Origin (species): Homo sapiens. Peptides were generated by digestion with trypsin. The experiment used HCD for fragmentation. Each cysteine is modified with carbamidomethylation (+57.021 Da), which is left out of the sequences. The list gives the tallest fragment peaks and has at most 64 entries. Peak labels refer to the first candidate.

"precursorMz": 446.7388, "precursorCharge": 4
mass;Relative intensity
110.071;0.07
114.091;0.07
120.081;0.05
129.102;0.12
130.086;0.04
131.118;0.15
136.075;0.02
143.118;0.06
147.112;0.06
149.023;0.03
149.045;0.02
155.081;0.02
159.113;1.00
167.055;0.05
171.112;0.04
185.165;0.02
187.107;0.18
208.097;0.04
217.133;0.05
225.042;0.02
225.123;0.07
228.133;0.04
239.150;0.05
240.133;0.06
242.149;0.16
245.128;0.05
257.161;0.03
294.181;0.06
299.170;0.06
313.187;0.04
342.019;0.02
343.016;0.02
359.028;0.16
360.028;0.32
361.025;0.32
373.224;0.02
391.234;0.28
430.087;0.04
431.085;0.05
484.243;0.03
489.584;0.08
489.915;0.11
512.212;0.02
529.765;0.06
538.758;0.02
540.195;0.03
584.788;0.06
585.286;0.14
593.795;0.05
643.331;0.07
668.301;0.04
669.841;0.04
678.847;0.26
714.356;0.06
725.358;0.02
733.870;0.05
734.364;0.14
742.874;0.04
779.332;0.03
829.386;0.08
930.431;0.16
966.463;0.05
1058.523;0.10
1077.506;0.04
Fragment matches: y1 (147.112) | y2 (294.181) | y3 (391.234) | y6 (714.356) | y7 (829.386) | y8 (930.431) | y9 (1058.523) | y9^2 (529.765) | y10^2 (593.795) | y11^2 (643.331) | y12^2 (678.847) | y13^2 (742.874) | b2 (187.107) | y1-H2O (129.102) | y1-NH3 (130.086) | y3-H2O (373.224) | y10-H2O^2 (584.788) | y10-NH3^2 (585.286) | y12-H2O^2 (669.841) | y13-H2O^2 (733.870) | y13-NH3^2 (734.364) | a2 (159.113) | internal AV-CO (143.118) | internal AV (171.112) | internal PF-CO (217.133) | internal VQ (228.133) | internal LQ (242.149) | internal PF (245.128) | internal QK (257.161) | internal QAV (299.170) | internal LQA (313.187) | immonium H (110.071) | immonium F (120.081)
Best candidate: SVLQAVQKTDEGHPFK
Confidence: 95%
Calculated monoisotopic mass: 1782.9264 Da; Share of listed intensity explained: 64%; Bond coverage: 12 of 15; Species: Homo sapiens; Stretches of unproven order: S1-V2, E11-H13